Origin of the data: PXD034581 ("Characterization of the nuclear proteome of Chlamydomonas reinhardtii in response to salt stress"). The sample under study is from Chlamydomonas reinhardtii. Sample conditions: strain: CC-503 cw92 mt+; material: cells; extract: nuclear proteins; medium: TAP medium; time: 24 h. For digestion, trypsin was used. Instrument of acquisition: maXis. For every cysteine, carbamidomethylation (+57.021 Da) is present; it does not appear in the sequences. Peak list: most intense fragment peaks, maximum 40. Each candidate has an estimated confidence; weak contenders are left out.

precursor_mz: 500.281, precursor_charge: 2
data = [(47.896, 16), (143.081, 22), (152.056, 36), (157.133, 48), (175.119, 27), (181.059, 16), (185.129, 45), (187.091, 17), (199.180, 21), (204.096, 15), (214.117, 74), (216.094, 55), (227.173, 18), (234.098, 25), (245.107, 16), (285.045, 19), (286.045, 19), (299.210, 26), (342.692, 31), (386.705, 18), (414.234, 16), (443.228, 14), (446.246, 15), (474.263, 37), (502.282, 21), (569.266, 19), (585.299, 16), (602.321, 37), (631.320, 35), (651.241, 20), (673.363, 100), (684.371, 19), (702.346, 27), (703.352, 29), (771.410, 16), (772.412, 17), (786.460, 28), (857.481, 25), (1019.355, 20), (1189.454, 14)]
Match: AAALAQAVER [almost certain]
Share of listed intensity explained: 33%
Bond coverage: 6 of 9
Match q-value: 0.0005
Order taken from the database: A7-E9
Peaks accounted for: b2 = 143.081, y1 = 175.119, b3 = 214.117, y4 = 474.263, y5-NH3 = 585.299, y5 = 602.321, y6 = 673.363, y7 = 786.460, y8 = 857.481